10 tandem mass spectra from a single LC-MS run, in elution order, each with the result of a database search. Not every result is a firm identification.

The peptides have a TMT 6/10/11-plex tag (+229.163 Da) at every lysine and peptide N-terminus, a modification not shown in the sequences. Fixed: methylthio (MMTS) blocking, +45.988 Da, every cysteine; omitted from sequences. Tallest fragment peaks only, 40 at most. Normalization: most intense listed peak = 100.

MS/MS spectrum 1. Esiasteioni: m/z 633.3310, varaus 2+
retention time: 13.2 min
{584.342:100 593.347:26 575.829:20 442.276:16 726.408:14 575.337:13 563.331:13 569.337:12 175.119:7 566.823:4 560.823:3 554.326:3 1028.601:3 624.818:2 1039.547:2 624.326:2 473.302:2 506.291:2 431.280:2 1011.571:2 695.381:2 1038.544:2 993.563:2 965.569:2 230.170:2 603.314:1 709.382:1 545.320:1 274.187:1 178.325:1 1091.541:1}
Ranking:
1. SRPSS[+79.9663]PAVR (probable, 90%)
2. SRPS[+79.9663]SPAVR (unlikely, 5%)
Monoisotopic mass: 1264.6492 Da; Error: -1.4 ppm; Bond coverage: 4 of 8; Source protein: Zinc finger Ran-binding domain-containing protein 2 (Zranb2, Q9R020); Location: 290-298
Annotated peaks (top candidate): 175.12: y1 | 230.17: whole tag | 274.19: y2 | 442.28: y4 | 473.30: b2 | 584.34: precursor-H3PO4^2+ | 624.33: precursor-H2O^2+ | 624.82: precursor-NH3^2+ | 695.38: y7-H3PO4 | 726.41: b5-H3PO4 | 993.56: b8-H3PO4 | 1091.54: b8

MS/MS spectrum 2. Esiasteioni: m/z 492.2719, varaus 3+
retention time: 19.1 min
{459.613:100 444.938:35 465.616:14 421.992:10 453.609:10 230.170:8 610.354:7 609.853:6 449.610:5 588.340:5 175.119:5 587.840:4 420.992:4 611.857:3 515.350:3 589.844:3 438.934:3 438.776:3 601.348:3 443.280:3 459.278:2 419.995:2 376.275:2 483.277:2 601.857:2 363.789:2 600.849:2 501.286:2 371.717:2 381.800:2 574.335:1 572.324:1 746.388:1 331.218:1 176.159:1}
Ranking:
1. TTS[+79.9663]ASSVKR (possible, 55%)
2. TT[+79.9663]SASSVKR (unlikely, 30%)
3. TTSAS[+79.9663]SVKR (unlikely, 5%)
4. TTSASS[+79.9663]VKR (unlikely, 5%)
Source protein: Microtubule-associated protein 4 (Map4, P27546); Location: 836-844
Annotated peaks (top candidate): 175.12: y1 | 230.17: whole tag | 331.22: b1 | 438.78: y6^2+ | 459.61: precursor-H3PO4^3+ | 501.29: b3-H3PO4 | 515.35: y2-NH3 | 572.32: b4-H3PO4 | 601.86: b8-H3PO4^2+ | 746.39: b6-H3PO4

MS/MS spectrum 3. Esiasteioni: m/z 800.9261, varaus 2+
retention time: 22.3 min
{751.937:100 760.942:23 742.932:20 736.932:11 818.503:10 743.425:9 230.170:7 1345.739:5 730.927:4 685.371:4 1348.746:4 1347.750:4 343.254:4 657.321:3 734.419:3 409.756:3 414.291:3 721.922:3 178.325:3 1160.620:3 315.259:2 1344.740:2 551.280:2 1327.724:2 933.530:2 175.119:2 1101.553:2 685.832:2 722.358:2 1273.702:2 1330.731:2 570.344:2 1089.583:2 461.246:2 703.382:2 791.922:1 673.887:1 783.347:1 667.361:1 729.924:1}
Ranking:
1. LAS[+79.9663]SDKGQTR (possible, 50%)
2. LASS[+79.9663]DKGQTR (possible, 50%)
Source protein: Triadin (Trdn, E9Q9K5); Location: 503-512
Annotated peaks (top candidate): 175.12: y1 | 230.17: whole tag | 315.26: a1 | 343.25: b1 | 409.76: y5^2+ | 414.29: b2 | 461.25: y4 | 570.34: b4-H3PO4 | 685.37: b5-H3PO4 | 751.94: precursor-H3PO4^2+ | 783.35: b5 | 791.92: precursor-H2O^2+ | 818.50: y5 | 933.53: y6 | 1089.58: y8-H3PO4 | 1160.62: y9-H3PO4

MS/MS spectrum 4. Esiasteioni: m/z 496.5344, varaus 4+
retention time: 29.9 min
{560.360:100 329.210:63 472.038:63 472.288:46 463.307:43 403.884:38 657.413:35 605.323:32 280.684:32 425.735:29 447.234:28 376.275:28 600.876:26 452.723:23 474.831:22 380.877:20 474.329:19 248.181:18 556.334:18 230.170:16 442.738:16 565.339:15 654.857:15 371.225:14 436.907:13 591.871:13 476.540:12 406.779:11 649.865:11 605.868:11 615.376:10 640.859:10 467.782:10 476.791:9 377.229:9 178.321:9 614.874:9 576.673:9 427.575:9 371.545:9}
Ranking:
1. RKS[+79.9663]TESVPPSK (likely, 80%)
2. RKSTES[+79.9663]VPPSK (unlikely, 15%)
3. RKST[+79.9663]ESVPPSK (unlikely, 5%)
Source protein: Transforming acidic coiled-coil-containing protein 2 (Tacc2, Q9JJG0); Location: 263-273
Annotated peaks (top candidate): 230.17: whole tag | 280.68: y3^2+ | 329.21: y4^2+ | 376.28: y1 | 380.88: b5^3+ | 406.78: b3-H3PO4^2+ | 463.31: y2 | 472.04: precursor-H3PO4^4+ | 472.29: precursor-H3PO4^4+ 13C | 560.36: y3 | 565.34: b6-H3PO4^2+ | 605.32: b6-H2O^2+ | 614.87: b7-H3PO4^2+ | 615.38: b7-H3PO4^2+ 13C | 654.86: b7-H2O^2+ | 657.41: y4

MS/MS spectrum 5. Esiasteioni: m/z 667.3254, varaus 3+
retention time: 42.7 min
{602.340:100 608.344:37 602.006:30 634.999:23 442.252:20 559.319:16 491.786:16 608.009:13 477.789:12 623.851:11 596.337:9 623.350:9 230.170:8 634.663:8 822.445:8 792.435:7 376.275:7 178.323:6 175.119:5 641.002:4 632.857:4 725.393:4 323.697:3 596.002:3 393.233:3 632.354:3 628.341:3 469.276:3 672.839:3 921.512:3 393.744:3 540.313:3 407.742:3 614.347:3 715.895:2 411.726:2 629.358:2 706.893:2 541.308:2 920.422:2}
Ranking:
1. YPRPAS[+79.9663]VPPS[+79.9663]PSLSR (probable, 85%)
2. YPRPAS[+79.9663]VPPSPSLS[+79.9663]R (unlikely, 10%)
3. YPRPAS[+79.9663]VPPSPS[+79.9663]LSR (unlikely, 5%)
Monoisotopic mass: 1998.9532 Da; Error: +0.6 ppm; Bond coverage: 6 of 14; Source protein: Glycogen [starch] synthase, muscle (Gys1, Q9Z1E4); Location: 636-650
Annotated peaks (top candidate): 175.12: y1 | 230.17: whole tag | 323.70: b3^2+ | 393.23: b1 | 407.74: b5^2+ | 411.73: y8-H3PO4^2+ | 442.25: b6-H3PO4^2+ | 491.79: b7-H3PO4^2+ | 540.31: b8-H3PO4^2+ | 541.31: y5-H2O | 559.32: y5 | 628.34: y6-H3PO4 | 629.36: b3-NH3 | 634.66: precursor-H3PO4^3+ | 725.39: y7-H3PO4 | 822.45: y8-H3PO4 | 920.42: y8 | 921.51: y9-H3PO4

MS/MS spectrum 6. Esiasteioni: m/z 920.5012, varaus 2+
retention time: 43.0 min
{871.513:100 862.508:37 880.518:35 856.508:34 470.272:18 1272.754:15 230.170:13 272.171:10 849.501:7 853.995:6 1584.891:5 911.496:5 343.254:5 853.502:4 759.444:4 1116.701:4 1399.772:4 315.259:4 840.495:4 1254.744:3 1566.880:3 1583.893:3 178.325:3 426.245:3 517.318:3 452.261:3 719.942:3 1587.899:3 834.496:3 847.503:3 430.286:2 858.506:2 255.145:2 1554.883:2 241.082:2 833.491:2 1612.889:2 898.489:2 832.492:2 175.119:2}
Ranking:
1. LSSLEKSS[+79.9663]PTPR (probable, 95%)
Monoisotopic mass: 1838.9909 Da; Error: -1.6 ppm; Bond coverage: 8 of 11; Source protein: Elongation factor 1-delta (Eef1d, P57776); Location: 112-123
Annotated peaks: 175.12: y1 | 230.17: whole tag | 255.15: y2-NH3 | 272.17: y2 | 315.26: a1 | 343.25: b1 | 430.29: b2 | 452.26: y4-H2O | 470.27: y4 | 517.32: b3 | 759.44: b5 | 871.51: precursor-H3PO4^2+ | 911.50: precursor-H2O^2+ | 1116.70: b6 | 1272.75: b8-H3PO4 | 1399.77: y11-H3PO4

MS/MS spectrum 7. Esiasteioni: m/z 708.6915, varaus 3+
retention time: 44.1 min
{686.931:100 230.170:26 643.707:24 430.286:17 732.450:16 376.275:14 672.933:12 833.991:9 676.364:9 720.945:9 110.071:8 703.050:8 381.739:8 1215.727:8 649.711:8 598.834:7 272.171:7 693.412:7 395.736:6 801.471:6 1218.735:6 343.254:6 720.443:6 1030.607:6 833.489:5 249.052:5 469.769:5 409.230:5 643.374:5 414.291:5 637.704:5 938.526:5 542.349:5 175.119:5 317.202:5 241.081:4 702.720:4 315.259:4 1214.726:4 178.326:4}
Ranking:
1. SLPPS[+79.9663]PVTHS[+79.9663]PLLHPR (probable, 95%)
Monoisotopic mass: 2123.0533 Da; Error: -0.3 ppm; Bond coverage: 6 of 15; Source protein: Obscurin (Obscn, A2AAJ9); Location: 7756-7771
Annotated peaks: 110.07: imm. H | 175.12: y1 | 230.17: whole tag | 272.17: y2 | 317.20: b1 | 409.23: y3 | 430.29: b2 | 469.77: y8-H3PO4^2+ | 693.41: b5-H3PO4 | 732.45: y6 | 801.47: y7-H3PO4 | 938.53: y8-H3PO4

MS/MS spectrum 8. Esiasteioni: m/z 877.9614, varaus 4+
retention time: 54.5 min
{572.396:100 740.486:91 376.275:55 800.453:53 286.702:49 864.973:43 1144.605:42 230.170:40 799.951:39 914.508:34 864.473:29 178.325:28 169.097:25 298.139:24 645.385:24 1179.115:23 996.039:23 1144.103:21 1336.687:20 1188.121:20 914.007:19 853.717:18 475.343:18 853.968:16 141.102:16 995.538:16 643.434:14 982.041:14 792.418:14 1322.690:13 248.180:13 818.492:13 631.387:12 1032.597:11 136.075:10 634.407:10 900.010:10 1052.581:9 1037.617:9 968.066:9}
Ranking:
1. RGPARPSLPGAPPDEVYLS[+79.9663]DSPAEPAPVK (possible, 50%)
2. RGPARPSLPGAPPDEVYLSDS[+79.9663]PAEPAPVK (possible, 40%)
Source protein: Synaptopodin 2-like protein (Synpo2l, Q8BWB1); Location: 157-185
Annotated peaks (top candidate): 136.08: imm. Y | 141.10: internal PA-CO | 169.10: internal PA | 230.17: whole tag | 286.70: y3^2+ | 298.14: internal PAE | 376.28: y1 | 475.34: y2 | 572.40: y3 | 643.43: y4 | 645.39: b11^2+ | 740.49: y5 | 799.95: b14^2+ | 800.45: b14^2+ 13C | 864.47: b15^2+ | 864.97: b15^2+ 13C | 914.01: b16^2+ | 914.51: b16^2+ 13C | 995.54: b17^2+ | 996.04: b17^2+ 13C | 1037.62: y8 | 1144.10: b20-H3PO4^2+ | 1144.61: b20-H3PO4^2+ 13C | 1322.69: y24-H3PO4^2+

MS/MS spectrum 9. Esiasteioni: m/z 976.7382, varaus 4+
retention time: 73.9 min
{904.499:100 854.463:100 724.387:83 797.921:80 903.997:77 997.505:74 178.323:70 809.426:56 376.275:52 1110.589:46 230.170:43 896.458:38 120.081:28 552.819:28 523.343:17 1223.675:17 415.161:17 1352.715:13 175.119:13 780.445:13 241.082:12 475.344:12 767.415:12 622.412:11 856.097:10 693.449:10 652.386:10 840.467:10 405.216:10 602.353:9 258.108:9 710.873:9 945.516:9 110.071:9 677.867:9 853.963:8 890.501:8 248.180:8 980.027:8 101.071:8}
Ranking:
1. TATEKDVEDFIVTSFDS[+79.9663]QELLTSPSHELAR (possible, 45%)
2. TATEKDVEDFIVTS[+79.9663]FDSQELLTSPSHELAR (unlikely, 25%)
3. TATEKDVEDFIVT[+79.9663]SFDSQELLTSPSHELAR (unlikely, 15%)
Source protein: Pericentrin (Pcnt, P48725); Location: 1937-1966
Annotated peaks (top candidate): 101.07: imm. Q | 110.07: imm. H | 120.08: imm. F | 175.12: y1 | 230.17: whole tag | 258.11: internal QE | 405.22: y7^2+ | 552.82: b6^2+ | 602.35: b7^2+ | 724.39: b9^2+ | 797.92: b10^2+ | 809.43: y7 | 854.46: b11^2+ | 896.46: y8 | 904.00: b12^2+ | 904.50: b12^2+ 13C | 945.52: b13-H2O^2+ | 997.51: y9 | 1110.59: y10 | 1223.68: y11 | 1352.72: y12

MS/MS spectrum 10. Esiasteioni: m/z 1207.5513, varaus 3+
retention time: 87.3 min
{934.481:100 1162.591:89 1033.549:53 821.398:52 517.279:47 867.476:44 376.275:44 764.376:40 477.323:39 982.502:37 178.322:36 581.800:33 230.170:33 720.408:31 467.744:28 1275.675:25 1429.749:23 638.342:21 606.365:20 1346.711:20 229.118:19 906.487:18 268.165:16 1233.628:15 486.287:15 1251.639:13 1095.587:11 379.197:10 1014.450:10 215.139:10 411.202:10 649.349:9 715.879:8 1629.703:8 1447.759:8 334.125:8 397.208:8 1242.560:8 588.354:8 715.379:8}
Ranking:
1. AGQYDGLVELATICALCNDSS[+79.9663]LDFNETK (possible, 50%)
2. AGQYDGLVELATICALCNDS[+79.9663]SLDFNETK (possible, 45%)
Source protein: Sarcoplasmic/endoplasmic reticulum calcium ATPase 1 (Atp2a1, Q8R429); Location: 404-431
Annotated peaks (top candidate): 215.14: internal TI | 229.12: internal VE | 230.17: whole tag | 334.13: internal ICA | 376.28: y1 | 477.32: y2 | 486.29: b3 | 588.35: y3-H2O | 606.37: y3 | 649.35: b4 | 720.41: y4 | 764.38: b5 | 821.40: b6 | 867.48: y5 | 906.49: a7 | 934.48: b7 | 982.50: y6 | 1033.55: b8 | 1095.59: y7 | 1162.59: b9 | 1251.64: y9-H3PO4 | 1275.68: b10 | 1346.71: b11 | 1429.75: b12-H2O | 1447.76: b12 | 1629.70: y12-H3PO4

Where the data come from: The specimen is from Mus musculus. Conditions of this sample: strain: C57BL/6J; material: quadriceps muscle; extract: TiO2 phosphopeptide enrichment (acetyl-lysine flow-through); sex: female; mixed groups: young, aged, aged + Corylin, pooled reference. The peptides come from proteins digested with trypsin. Instrument of acquisition: Orbitrap Fusion Lumos.